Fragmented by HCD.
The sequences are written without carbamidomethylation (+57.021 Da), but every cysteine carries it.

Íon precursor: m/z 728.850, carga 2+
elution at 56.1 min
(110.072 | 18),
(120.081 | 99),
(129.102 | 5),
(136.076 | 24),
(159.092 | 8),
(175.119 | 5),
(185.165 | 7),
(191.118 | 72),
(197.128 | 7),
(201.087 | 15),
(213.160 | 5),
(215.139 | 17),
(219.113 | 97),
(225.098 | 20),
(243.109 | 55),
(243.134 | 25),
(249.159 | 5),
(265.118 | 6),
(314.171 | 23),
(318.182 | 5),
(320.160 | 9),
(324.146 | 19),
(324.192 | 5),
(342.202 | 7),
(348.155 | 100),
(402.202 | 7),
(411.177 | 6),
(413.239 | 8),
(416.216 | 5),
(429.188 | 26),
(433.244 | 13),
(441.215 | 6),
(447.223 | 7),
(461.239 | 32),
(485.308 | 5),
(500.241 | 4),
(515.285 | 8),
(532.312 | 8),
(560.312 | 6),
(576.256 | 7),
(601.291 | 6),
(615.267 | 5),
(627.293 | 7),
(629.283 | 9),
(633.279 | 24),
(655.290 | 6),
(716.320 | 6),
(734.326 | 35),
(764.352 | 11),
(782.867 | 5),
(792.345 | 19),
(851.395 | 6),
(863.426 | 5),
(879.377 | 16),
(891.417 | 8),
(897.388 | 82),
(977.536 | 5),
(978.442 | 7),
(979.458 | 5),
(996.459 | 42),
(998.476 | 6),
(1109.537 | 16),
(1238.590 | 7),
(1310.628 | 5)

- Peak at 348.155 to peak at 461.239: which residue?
  The observed gap, 113.084, agrees with the residue mass of leucine or isoleucine (L/I), 113.084.

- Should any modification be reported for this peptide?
  The answer is no.

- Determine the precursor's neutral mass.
  The value is 1455.685 Da, the product of (m/z − 1.00728) and 2.

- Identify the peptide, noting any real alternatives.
  1. FAELVYTGFWHS - 0.99

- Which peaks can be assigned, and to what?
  {"243.109": "y2", "429.188": "y3", "576.256": "y4", "633.279": "y5", "734.326": "y6", "897.388": "y7", "996.459": "y8", "1109.537": "y9", "1238.590": "y10", "219.113": "b2", "348.155": "b3", "461.239": "b4", "560.312": "b5", "225.098": "y2-18", "411.177": "y3-18", "615.267": "y5-18", "716.320": "y6-18", "879.377": "y7-18", "978.442": "y8-18", "863.426": "b8-18", "191.118": "a2", "320.160": "a3", "433.244": "a4", "532.312": "a5", "185.165": "internal LV-28", "201.087": "internal AE", "213.160": "internal LV", "215.139": "internal EL-28", "243.134": "internal EL", "265.118": "internal YT", "314.171": "internal AEL", "324.146": "internal WH", "324.192": "internal ELV-18", "342.202": "internal ELV", "413.239": "internal AELV", "110.072": "Imm-H", "120.081": "Imm-F", "136.076": "Imm-Y", "159.092": "Imm-W"}

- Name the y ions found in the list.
  y2, y3, y4, y5, y6, y7, y8, y9 and y10.